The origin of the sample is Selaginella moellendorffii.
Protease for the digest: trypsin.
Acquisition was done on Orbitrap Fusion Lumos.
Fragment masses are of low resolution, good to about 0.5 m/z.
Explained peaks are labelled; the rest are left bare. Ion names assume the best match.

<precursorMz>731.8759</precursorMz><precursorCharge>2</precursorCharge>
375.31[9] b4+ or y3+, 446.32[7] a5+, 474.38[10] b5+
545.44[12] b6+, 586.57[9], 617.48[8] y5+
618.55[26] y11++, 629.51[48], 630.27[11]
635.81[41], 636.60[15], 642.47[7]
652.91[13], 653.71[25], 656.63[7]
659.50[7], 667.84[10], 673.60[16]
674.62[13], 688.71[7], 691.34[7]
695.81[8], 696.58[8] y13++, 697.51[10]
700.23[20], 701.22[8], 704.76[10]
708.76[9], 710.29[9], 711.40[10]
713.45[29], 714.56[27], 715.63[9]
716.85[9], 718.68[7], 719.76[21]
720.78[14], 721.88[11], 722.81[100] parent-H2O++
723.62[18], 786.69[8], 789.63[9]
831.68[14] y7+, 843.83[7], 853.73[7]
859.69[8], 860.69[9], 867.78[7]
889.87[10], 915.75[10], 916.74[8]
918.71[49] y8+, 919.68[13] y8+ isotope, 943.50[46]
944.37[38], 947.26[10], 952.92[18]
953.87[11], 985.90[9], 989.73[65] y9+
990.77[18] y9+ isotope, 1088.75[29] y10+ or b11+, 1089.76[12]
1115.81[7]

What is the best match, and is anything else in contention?
AGVM[+15.9949]VASVDELLDK
Confidence: almost certain

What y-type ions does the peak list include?
y5, y7, y8, y9, y11 and y13.

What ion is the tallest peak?
At m/z 722.81 the ion is parent-H2O++, which denotes the whole peptide after loss of water.